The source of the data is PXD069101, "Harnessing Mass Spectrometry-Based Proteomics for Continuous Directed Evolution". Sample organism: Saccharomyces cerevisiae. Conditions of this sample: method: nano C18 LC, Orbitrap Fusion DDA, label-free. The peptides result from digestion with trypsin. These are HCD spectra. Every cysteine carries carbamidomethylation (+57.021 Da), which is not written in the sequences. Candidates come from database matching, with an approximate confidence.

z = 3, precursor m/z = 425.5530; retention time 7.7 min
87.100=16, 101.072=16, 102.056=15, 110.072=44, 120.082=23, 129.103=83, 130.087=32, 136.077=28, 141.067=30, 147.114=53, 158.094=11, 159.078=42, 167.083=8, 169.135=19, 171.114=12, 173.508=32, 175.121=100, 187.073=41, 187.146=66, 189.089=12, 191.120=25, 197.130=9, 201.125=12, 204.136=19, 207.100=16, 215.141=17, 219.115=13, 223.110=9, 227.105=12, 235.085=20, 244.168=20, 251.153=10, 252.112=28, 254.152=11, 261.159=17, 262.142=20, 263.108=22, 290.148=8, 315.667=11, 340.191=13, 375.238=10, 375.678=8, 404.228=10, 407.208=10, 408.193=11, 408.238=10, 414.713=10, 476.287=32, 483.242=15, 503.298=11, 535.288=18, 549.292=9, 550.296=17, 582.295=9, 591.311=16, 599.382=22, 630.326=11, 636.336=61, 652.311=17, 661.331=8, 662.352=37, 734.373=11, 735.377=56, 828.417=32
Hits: none found